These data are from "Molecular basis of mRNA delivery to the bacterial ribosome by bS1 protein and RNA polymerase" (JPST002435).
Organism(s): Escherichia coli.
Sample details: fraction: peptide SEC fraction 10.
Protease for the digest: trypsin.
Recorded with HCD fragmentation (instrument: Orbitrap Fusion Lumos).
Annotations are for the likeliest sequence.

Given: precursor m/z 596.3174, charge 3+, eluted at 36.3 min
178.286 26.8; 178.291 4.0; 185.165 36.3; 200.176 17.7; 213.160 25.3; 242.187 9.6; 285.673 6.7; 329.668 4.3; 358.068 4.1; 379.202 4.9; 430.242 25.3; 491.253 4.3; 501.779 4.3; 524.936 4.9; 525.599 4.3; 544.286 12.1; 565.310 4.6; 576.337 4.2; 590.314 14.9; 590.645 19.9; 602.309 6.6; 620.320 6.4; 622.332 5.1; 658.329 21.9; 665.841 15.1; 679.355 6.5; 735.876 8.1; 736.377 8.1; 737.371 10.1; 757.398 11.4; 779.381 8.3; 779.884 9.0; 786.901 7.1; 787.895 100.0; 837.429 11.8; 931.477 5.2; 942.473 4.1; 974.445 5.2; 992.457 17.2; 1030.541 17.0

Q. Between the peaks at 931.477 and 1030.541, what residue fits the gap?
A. That is a gap of 99.064, so it matches valine (V) (residue mass 99.068).

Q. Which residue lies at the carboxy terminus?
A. Arginine, R.

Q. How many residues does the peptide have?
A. 17 amino acid residues.

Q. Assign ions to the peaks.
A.
mz,ion
430.242,y4
544.286,y5 +N
658.329,y6 +N
329.668,y6(2+)
665.841,y13(2+)
737.371,y14(2+) +E[+14.0157]
787.895,y15(2+) +T
525.599,y15(3+)
837.429,y16(2+) +V
213.160,b2 +IV
931.477,b9
1030.541,b10 +V
565.310,b11(2+) +V
622.332,b12(2+) +N
679.355,b13(2+) +N
779.381,y15-NH3(2+)
185.165,a2
590.314,precursor-H2O(3+)
590.645,precursor-NH3(3+)
779.884,y15-NH3(2+) isotope

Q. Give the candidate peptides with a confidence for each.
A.
- IVTE[+14.0157]GDKSSVVNNPTGR | very likely, 90%